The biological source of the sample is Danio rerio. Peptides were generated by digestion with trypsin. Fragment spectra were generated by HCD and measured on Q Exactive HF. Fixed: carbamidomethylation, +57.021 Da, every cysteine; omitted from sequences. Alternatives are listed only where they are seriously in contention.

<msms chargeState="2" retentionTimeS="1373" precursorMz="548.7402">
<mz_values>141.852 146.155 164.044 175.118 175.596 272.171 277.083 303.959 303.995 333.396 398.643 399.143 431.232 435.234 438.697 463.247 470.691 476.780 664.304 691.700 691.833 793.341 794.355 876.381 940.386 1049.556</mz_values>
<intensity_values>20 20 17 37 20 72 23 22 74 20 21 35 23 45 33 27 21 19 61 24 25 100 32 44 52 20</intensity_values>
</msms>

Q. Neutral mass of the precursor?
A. 1095.466 Da, calculated as (m/z − 1.00728) × 2.

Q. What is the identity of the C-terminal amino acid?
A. It is arginine (R).

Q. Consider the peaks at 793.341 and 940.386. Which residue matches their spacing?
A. Difference 147.045, in line with methionine (M) with oxidation (residue mass 147.035).

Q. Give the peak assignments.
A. 175.118 (y1) | 272.171 (y2) | 277.083 (internal M(+15.99)E) | 435.234 (y3) | 438.697 (y7-CH4SO^2) | 470.691 (y7^2) | 664.304 (y5) | 793.341 (y6) | 876.381 (y7-CH4SO) | 940.386 (y7)

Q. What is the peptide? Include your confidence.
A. GVM(+15.99)ENDYPR
Probability: 99%

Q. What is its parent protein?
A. Sodium-dependent neutral amino acid transporter B(0)AT2 isoform X1 (slc6a15, A0AC58HTS4), residues 418 to 426.

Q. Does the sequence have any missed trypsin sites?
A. No.